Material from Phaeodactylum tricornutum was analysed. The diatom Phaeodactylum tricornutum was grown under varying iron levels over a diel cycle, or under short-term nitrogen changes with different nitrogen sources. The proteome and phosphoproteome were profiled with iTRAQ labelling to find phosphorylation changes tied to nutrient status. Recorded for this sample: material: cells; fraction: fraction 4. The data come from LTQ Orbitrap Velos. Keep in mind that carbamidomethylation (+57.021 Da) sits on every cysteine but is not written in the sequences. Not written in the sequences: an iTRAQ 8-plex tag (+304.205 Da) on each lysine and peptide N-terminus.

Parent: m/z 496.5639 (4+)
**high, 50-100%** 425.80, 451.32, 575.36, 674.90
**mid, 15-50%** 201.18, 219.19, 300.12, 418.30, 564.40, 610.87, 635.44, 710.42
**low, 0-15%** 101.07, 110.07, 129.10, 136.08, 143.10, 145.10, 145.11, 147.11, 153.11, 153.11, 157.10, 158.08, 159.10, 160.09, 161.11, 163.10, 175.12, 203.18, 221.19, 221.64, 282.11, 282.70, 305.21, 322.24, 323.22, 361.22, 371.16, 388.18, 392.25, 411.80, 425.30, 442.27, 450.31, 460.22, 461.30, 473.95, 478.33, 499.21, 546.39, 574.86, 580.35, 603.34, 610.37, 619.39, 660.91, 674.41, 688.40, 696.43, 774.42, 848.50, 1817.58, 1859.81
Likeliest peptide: LKPSDAQALK
Match confidence: 99%
Alternative assignments: n/a
Formula: C68[13C]21H155N22[15N]3O24
Fragment annotation:
immonium Q	101.07
internal PSD-18	282.11
y2(2+)	282.70
internal PSD	300.12
intact tag	305.21
internal PSDA	371.16
b1	418.30
b2(2+)	425.80
y1	451.32
internal PSDAQ	499.21
y2-18	546.39
y2	564.40
b5(2+)	575.36
b6(2+)	610.87
y3	635.44
b7(2+)	674.90
b8(2+)	710.42